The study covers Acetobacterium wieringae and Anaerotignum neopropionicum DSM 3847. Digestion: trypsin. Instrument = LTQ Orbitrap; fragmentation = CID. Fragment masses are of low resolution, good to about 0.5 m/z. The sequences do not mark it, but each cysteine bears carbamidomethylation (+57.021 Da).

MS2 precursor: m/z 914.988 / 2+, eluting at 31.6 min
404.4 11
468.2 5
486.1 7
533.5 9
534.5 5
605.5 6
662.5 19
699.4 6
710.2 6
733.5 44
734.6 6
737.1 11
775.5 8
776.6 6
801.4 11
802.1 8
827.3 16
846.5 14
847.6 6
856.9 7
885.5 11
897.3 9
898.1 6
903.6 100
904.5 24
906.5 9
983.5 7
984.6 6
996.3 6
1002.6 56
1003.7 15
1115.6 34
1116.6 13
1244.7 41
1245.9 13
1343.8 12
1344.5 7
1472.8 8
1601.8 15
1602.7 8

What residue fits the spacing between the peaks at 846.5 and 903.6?
Between the peaks lies a gap of 57.1, matching glycine (G), for which the residue mass is 57.0.

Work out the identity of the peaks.
y3 404.4 | y4 533.5 | y5 662.5 | y6 733.5 | y7 846.5 | y8 903.6 | y9 1002.6 | y10 1115.6 | y11 1244.7 | y12 1343.8 | y13 1472.8 | y13^2 737.1 | y14 1601.8 | y14^2 801.4 | b4 486.1 | b7 827.3 | b9 983.5 | y8-H2O 885.5 | b4-H2O 468.2 | y6 13C 734.6 | y7 13C 847.6 | y8 13C 904.5 | y9 13C 1003.7 | y10 13C 1116.6 | y11 13C 1245.9 | y14 13C 1602.7

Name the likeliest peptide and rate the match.
VQEEVEIVGLAEETRK (high)

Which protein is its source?
Elongation factor Tu (tuf, A0A136WDQ3, Anaerotignum neopropionicum), residues 241 to 256.

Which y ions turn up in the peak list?
y3, y4, y5, y6, y7, y8, y9, y10, y11, y12, y13 and y14.

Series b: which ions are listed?
b4, b7 and b9.